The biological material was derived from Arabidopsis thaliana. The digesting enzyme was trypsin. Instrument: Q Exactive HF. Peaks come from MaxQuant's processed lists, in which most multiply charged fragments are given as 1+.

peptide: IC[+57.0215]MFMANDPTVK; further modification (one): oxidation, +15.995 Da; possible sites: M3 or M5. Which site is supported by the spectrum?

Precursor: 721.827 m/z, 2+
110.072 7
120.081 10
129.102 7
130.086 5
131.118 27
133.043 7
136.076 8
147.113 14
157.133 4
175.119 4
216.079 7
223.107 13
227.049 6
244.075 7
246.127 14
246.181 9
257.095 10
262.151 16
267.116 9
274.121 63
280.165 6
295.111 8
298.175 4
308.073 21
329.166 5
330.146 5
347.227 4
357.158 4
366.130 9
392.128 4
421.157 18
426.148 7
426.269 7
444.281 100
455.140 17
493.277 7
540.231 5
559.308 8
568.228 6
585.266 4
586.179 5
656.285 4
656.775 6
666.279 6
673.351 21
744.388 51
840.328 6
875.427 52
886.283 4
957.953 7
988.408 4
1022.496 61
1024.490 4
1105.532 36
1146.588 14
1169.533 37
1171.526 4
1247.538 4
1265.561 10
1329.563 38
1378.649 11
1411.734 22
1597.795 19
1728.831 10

M3 fits b3 at 421.157, y8 at 875.427 and y9 at 1022.496; the alternative, M5, fails to. The site is M3: IC[+57.0215]M[+15.9949]FMANDPTVK.

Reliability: 99%
Peak identities: F immonium 120.081 | y1-H2O 129.102 | y1-NH3 130.086 | C(cam) immonium 133.043 | y1 147.113 | a2 246.127 | y2 246.181 | internal-M[+15.9949]F-CO 267.116 | b2 274.121 | internal-PTV-H2O 280.165 | internal-M[+15.9949]F 295.111 | internal-PTV 298.175 | internal-C[+57.0215]M[+15.9949] 308.073 | y3 347.227 | b3-CH4SO 357.158 | b3 421.157 | internal-M[+15.9949]FM 426.148 | y4-H2O 426.269 | y4 444.281 | internal-C[+57.0215]M[+15.9949]F 455.140 | a4 540.231 | y5 559.308 | b4 568.228 | y10++ 585.266 | internal-C[+57.0215]M[+15.9949]FM 586.179 | y11-H2O++ 656.285 | y11-NH3++ 656.775 | y6 673.351 | y7 744.388 | y8 875.427 | y9 1022.496 | y10-CH4SO 1105.532 | y10 1169.533 | y11-CH4SO 1265.561 | y11 1329.563